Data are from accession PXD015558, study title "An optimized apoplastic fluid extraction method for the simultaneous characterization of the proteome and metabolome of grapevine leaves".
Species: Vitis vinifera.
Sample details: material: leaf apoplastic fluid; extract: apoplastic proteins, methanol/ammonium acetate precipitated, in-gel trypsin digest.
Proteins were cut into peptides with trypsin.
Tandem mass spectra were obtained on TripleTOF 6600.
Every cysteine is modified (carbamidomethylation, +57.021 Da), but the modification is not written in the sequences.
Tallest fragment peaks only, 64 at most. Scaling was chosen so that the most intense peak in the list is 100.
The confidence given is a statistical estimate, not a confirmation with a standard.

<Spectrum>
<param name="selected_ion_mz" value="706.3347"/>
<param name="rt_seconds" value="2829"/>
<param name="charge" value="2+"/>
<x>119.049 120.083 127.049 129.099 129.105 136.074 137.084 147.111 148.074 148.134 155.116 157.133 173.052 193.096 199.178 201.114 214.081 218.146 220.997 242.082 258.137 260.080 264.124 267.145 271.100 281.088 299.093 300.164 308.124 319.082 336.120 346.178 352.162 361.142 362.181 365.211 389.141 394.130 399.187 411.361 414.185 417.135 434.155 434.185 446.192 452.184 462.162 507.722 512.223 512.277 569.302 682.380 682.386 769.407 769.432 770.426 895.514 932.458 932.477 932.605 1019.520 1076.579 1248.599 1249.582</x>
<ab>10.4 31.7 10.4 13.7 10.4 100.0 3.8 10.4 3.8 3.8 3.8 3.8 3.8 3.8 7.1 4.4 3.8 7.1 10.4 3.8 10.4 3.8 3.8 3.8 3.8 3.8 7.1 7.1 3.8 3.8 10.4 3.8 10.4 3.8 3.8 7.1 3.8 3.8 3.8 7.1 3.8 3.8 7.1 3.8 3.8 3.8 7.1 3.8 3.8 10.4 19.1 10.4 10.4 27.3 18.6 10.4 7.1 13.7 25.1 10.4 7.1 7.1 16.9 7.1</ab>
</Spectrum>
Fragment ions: imm F = 120.083, y(1)-H2O = 129.099, imm Y = 136.074, y(1) = 147.111, internal GD = 173.052, a(2) = 193.096, y(2)-NH3 = 201.114, y(2) = 218.146, internal SIG = 258.137, internal DGS = 260.080, a(3) = 308.124, b(3) = 336.120, internal GFF = 352.162, y(3) = 365.211, b(5)-H2O = 462.162, y(4) = 512.277, y(5) = 569.302, y(6) = 682.386, y(7) = 769.432, y(7) M+1 = 770.426, y(8) = 932.477, y(9) = 1019.520, y(10) = 1076.579, y(12) = 1248.599, y(12) M+1 = 1249.582
Possible peptides: {"YGDGSYSIGFFAK": "99%"}
PTMs: none | Chemical formula: C67H90N14O20 | Precursor mass error: +6.6 ppm | Matched intensity: 60% | Backbone bonds with an ion: 11 of 12 | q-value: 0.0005 | Protein match: Aspartyl protease family protein (VvCHDp000181_15, A0A438KEB5) | Organism: Vitis vinifera | Measured neutral mass: 1410.655 Da | Stretches of unproven order: G2-D3